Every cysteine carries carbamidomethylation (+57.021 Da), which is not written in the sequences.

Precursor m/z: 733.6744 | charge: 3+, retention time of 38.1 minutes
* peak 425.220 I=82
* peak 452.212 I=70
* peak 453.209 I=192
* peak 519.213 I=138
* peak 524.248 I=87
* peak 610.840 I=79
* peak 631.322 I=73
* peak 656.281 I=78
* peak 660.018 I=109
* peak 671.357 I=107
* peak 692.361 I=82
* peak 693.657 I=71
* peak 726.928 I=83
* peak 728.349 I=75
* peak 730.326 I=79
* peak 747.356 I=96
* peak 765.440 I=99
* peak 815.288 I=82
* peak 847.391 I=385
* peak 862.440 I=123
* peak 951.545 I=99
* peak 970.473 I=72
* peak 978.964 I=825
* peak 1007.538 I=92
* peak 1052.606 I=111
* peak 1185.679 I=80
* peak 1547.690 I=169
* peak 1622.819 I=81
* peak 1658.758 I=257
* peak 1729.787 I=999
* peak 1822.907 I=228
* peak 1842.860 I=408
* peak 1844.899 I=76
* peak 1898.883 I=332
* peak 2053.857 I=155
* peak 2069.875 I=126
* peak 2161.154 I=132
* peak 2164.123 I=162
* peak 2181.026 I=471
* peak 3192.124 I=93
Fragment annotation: 656.281: y10^2, 1658.758: y13 +ISF, 1729.787: y14 +A, 1842.860: y15 +I, 978.964: y17^2 +GG, 453.209: b6-NH3, 524.248: b7-NH3, 730.326: b15-H2O^2
Candidate sequences:
1. AGNGGIAISFCGKDEEPYWK (probable, 90%)
Molecular formula: C98H143N25O31S
Monoisotopic mass: 2198.0103 Da
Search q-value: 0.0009
Residues the ladder does not order: A1-N3, I8-F10, C11-K20

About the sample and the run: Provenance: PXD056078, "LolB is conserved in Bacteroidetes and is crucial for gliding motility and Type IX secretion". Derived from Flavobacterium johnsoniae. Enzyme: trypsin. The instrument was timsTOF Pro.